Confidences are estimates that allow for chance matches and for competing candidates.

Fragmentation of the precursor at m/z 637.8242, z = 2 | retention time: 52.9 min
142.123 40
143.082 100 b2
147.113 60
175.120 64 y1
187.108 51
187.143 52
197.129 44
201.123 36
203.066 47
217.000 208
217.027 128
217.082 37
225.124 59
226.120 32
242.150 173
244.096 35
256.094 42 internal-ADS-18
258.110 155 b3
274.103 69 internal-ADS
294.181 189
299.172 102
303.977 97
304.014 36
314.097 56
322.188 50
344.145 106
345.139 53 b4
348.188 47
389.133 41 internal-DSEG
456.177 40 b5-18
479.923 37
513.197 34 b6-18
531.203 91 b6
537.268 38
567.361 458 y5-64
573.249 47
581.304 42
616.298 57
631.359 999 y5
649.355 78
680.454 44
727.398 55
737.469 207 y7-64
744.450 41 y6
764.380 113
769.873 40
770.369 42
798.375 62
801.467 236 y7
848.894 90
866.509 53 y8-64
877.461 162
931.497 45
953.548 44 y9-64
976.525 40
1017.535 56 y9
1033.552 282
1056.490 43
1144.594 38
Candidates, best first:
1. AADSEGIPLVM[Oxidation]R (0.99)
Mods: oxidation on M11
Calculated mass: 1273.6336 Da
Share of listed intensity explained: 48%
Cleavages seen: 7 of 11
Taxon: Danio rerio
Observed mass: 1273.634 Da
Order taken from the database: P8-M11

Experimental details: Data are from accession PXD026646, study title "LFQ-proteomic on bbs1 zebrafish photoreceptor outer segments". Species: Danio rerio. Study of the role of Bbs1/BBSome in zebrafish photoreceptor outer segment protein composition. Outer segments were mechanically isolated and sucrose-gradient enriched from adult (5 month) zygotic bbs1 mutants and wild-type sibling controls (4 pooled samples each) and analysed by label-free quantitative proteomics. Experimental condition: material: photoreceptor outer segments (retina); genotype: bbs1 knockout; time: adult, 5 months; extract: sucrose gradient enriched outer segments. The protein sample was treated with trypsin for digestion. Instrument: Q Exactive HF; fragmentation: HCD.